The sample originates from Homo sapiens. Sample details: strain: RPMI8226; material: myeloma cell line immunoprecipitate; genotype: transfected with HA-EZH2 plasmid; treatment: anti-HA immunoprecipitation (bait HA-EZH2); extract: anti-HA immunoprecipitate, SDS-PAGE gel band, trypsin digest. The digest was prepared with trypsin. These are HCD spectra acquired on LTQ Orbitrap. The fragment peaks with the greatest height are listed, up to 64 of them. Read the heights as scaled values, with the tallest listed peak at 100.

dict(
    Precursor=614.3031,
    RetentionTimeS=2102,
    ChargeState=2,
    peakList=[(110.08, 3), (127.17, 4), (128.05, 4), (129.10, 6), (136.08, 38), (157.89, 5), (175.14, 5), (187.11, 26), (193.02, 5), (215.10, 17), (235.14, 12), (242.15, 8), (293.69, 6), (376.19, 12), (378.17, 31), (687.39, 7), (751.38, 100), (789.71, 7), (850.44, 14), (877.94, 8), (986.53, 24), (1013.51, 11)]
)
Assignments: imm(Y) at 136.08; a2 at 187.11; b2 at 215.10; y6 2+ at 376.19; b3 at 378.17; y6 at 751.38; y7 at 850.44; y8 at 1013.51
Likeliest peptide: DVYVPNTTYR [good, 90%]
Modifications: none
Calculated mass: 1226.5932 Da
Precursor mass error: -1.2 ppm
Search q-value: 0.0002
From protein: Dedicator of cytokinesis protein 7 (DOCK7, Q96N67)
Protein positions: 552-561
Species: Homo sapiens
Measured neutral mass: 1226.592 Da